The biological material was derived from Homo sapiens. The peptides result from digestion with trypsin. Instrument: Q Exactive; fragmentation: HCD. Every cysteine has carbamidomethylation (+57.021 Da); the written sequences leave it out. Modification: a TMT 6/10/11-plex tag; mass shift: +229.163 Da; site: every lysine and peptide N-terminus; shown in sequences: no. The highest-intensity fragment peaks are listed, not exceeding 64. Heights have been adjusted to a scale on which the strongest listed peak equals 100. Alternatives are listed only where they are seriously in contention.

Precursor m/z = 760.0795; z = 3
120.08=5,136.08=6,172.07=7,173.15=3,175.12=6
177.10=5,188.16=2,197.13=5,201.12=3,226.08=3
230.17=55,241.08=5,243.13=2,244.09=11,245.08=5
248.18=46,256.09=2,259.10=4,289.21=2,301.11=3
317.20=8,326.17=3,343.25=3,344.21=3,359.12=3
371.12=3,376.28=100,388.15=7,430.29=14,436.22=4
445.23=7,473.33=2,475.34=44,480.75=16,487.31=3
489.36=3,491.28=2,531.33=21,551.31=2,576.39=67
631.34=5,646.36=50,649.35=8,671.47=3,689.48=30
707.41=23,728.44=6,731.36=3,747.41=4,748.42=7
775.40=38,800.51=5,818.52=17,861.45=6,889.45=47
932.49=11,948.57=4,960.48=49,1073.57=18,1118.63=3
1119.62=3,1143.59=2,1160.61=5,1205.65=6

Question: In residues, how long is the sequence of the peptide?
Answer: The peptide is 17 residues long.

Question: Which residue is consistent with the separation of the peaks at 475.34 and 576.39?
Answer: The step is 101.05; threonine (T) has residue mass 101.05 and matches it.

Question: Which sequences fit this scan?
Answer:
- SLTDENALSGNEELTVK | secure

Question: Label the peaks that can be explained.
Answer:
| m/z | ion |
|---|---|
| 172.07 | int. GN |
| 201.12 | int. LS |
| 226.08 | int. EN-H2O |
| 230.17 | tag ion |
| 243.13 | int. EL |
| 244.09 | int. EN |
| 245.08 | int. DE |
| 259.10 | int. SGN |
| 289.21 | a1 |
| 301.11 | int. GNE |
| 317.20 | b1 |
| 359.12 | int. DEN |
| 376.28 | y1 |
| 388.15 | int. SGNE |
| 430.29 | b2 |
| 475.34 | y2 |
| 531.33 | b3 |
| 576.39 | y3 |
| 646.36 | b4 |
| 671.47 | y4-H2O |
| 689.48 | y4 |
| 747.41 | a5 |
| 775.40 | b5 |
| 800.51 | y5-H2O |
| 818.52 | y5 |
| 861.45 | a6 |
| 889.45 | b6 |
| 932.49 | a7 |
| 960.48 | b7 |
| 1073.57 | b8 |
| 1118.63 | y8 |
| 1119.62 | y8 M+1 |
| 1160.61 | b9 |
| 1205.65 | y9 |

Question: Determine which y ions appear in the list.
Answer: y1, y2, y3, y4, y5, y8 and y9.

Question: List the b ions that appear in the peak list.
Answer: b1, b2, b3, b4, b5, b6, b7, b8 and b9.